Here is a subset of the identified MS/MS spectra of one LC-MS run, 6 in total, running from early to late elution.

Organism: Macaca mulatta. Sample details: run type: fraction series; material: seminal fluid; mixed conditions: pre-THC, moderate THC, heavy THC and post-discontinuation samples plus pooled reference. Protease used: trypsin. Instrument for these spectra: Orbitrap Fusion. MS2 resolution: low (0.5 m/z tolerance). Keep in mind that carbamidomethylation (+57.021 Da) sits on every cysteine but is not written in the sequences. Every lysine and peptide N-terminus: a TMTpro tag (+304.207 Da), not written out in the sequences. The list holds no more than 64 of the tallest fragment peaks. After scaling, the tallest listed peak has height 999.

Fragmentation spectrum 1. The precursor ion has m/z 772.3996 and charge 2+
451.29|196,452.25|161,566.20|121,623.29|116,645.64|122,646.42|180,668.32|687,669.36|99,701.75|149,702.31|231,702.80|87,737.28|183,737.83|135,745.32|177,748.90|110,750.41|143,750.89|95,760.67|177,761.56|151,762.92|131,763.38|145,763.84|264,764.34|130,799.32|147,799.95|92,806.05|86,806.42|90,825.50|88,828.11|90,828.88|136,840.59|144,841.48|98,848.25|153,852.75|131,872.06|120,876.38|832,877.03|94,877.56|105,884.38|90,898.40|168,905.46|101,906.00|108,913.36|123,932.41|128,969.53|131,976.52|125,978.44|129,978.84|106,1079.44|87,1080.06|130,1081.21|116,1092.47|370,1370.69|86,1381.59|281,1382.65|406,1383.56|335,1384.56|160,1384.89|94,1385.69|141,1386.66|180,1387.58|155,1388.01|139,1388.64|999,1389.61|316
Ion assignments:
mz,ion
646.42,y(6)
745.32,y(7) +V
876.38,y(8) +M
1092.47,y(10) +TD
452.25,b(1) +F
668.32,b(3) +TD
799.32,b(4) +M
898.40,b(5) +V
969.53,b(6) +A
763.38,precursor-H2O++
669.36,b(3) iso1
Sequence: FTDMVATANNR, 99%
Error: +4.0 ppm | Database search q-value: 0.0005

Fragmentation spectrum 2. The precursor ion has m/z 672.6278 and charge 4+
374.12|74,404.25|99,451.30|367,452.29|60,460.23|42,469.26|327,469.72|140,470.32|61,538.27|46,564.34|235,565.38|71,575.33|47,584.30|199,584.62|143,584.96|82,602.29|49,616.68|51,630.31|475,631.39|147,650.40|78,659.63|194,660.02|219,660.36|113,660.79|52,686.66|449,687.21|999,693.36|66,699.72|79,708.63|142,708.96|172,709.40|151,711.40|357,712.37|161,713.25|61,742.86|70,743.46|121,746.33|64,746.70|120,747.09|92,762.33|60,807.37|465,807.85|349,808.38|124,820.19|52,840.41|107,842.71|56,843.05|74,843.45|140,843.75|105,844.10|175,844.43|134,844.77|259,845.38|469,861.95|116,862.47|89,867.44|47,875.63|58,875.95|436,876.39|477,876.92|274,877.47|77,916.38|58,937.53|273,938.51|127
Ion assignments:
mz,ion
451.30,y(1) +K
564.34,y(2) +L
711.40,y(3) +F
937.53,y(5) +PE
469.26,y(5)++
686.66,y(15)+++
404.25,b(1) +V
630.31,b(3) +PE
742.86,b(11)++
807.37,b(12)++ +E
876.39,b(13)++ +H
708.96,b(16)+++ +PEF
840.41,y(4) or b(5)-NH3
452.29,y(1) iso1
565.38,y(2) iso1
631.39,b(3) iso1
712.37,y(3) iso1
938.51,y(5) iso1
Sequence: VPEARPNSMVVEHPEFLK, 99%
Error: +2.2 ppm | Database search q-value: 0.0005

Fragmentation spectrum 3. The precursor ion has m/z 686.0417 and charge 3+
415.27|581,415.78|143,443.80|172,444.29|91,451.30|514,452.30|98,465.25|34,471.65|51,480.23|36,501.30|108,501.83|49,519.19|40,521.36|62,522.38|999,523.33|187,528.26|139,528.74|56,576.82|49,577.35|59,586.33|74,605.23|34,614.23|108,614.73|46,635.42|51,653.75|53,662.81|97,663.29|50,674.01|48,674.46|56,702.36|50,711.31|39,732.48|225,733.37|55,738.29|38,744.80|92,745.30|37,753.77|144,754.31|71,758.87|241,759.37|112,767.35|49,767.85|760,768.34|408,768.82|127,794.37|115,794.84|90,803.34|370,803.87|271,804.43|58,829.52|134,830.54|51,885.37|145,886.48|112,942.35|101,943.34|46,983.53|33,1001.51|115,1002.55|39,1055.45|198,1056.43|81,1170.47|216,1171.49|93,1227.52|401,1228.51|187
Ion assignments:
mz,ion
451.30,y(1) +K
522.38,y(2) +A
635.42,y(3) +I
732.48,y(4) +P
829.52,y(5) +P
415.27,y(5)++
886.48,y(6) +G
443.80,y(6)++
1001.51,y(7) +D
501.30,y(7)++
465.25,b(1) +C
738.29,b(4) +SEG
885.37,b(5) +F
942.35,b(6) +G
1055.45,b(7) +I
528.26,b(7)++
1170.47,b(8) +D
1227.52,b(9) +G
614.23,b(9)++
662.81,b(10)++ +P
711.31,b(11)++ +P
767.85,b(12)++ +I
803.34,b(13)++ +A
983.53,y(7)-H2O
519.19,b(7)-H2O++
605.23,b(9)-H2O++
653.75,b(10)-H2O++
702.36,b(11)-H2O++
758.87,b(12)-H2O++
794.37,b(13)-H2O++
452.30,y(1) iso1
523.33,y(2) iso1
733.37,y(4) iso1
830.54,y(5) iso1
943.34,b(6) iso1
1002.55,y(7) iso1
1056.43,b(7) iso1
1171.49,b(8) iso1
1228.51,b(9) iso1
Sequence: CSEGFGIDGPPIAK, 99%
Error: +3.7 ppm | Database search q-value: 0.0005

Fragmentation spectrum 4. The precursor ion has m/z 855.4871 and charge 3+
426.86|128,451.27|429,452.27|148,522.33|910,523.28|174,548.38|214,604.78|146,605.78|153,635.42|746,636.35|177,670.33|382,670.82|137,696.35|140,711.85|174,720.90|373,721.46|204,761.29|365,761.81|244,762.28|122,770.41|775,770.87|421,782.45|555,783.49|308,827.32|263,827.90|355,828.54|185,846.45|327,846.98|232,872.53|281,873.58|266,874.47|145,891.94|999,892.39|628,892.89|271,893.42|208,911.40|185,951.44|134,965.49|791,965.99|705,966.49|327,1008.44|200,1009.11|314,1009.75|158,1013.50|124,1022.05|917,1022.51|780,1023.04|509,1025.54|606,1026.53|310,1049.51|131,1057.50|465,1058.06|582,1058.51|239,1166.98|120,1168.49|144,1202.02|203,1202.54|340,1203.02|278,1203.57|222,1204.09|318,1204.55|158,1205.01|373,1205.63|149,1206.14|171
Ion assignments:
mz,ion
451.27,y(1) +K
522.33,y(2) +A
635.42,y(3) +L
782.45,y(4) +F
911.40,y(5) +E
1025.54,y(6) +N
426.86,b(2)++ +KD
605.78,b(5)++ +TEQ
670.33,b(6)++ +E
720.90,b(7)++ +T
770.41,b(8)++ +V
827.90,b(9)++ +N
891.94,b(10)++ +E
965.49,b(11)++ +F
1022.05,b(12)++ +L
1058.06,b(13)++ +A
711.85,b(7)-H2O++
452.27,y(1) iso1
523.28,y(2) iso1
636.35,y(3) iso1
783.49,y(4) iso1
1026.53,y(6) iso1
Sequence: KDTEQETVNEFLAK, 99%
Error: +3.1 ppm | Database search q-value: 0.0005

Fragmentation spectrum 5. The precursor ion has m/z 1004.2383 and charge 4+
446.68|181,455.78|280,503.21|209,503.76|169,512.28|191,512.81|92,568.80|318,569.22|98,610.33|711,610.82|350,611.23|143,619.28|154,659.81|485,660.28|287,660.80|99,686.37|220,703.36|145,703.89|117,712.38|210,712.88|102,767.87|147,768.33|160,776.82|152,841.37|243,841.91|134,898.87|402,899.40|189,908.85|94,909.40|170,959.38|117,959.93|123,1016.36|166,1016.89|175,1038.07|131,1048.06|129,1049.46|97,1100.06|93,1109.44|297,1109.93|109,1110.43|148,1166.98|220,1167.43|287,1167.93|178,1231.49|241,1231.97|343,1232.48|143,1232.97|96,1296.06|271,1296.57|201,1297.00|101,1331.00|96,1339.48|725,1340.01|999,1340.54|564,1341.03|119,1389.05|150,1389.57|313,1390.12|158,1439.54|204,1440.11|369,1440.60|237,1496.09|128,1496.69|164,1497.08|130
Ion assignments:
mz,ion
909.40,y(16)++
959.38,y(17)++ +T
1016.89,y(18)++ +N
1109.44,y(19)++ +W
1167.43,y(20)++ +D
1231.97,y(21)++ +E
1296.06,y(22)++ +E
1340.01,y(23)++ +S
1389.57,y(24)++ +V
1440.11,y(25)++ +T
686.37,b(3) +YFA
455.78,b(5)++ +HS
512.28,b(6)++ +I
568.80,b(7)++ +L
619.28,b(8)++ +T
712.38,b(10)++ +VS
841.37,b(12)++ +EE
898.87,b(13)++ +D
Sequence: YFAHSILTVSEEDWNTGETYTCVVAHEALPNR, 90%
Error: +0.4 ppm | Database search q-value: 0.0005

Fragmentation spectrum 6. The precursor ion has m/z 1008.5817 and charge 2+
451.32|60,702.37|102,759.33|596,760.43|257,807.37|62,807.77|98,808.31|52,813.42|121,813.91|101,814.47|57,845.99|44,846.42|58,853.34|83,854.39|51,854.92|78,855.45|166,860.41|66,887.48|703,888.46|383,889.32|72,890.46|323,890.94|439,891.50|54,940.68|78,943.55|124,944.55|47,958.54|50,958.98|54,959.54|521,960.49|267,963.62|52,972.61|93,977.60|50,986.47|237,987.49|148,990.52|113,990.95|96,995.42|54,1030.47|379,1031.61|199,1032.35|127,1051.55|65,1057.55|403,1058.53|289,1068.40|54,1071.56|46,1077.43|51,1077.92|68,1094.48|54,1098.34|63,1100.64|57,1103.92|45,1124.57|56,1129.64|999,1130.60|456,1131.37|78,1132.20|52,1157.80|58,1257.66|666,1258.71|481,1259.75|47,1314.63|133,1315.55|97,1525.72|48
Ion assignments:
mz,ion
702.37,y(7)
759.33,y(8) +G
887.48,y(9) +Q
986.47,y(10) +V
1057.55,y(11) +A
860.41,b(5)
959.54,b(6) +V
1030.47,b(7) +A
1129.64,b(8) +V
1257.66,b(9) +Q
1314.63,b(10) +G
760.43,y(8) iso1
888.46,y(9) iso1
960.49,b(6) iso1
987.49,y(10) iso1
1031.61,b(7) iso1
1058.53,y(11) iso1
1130.60,b(8) iso1
1258.71,b(9) iso1
1315.55,b(10) iso1
Sequence: IEIEAVAVQGPLTTASL, 90%
Error: +0.7 ppm | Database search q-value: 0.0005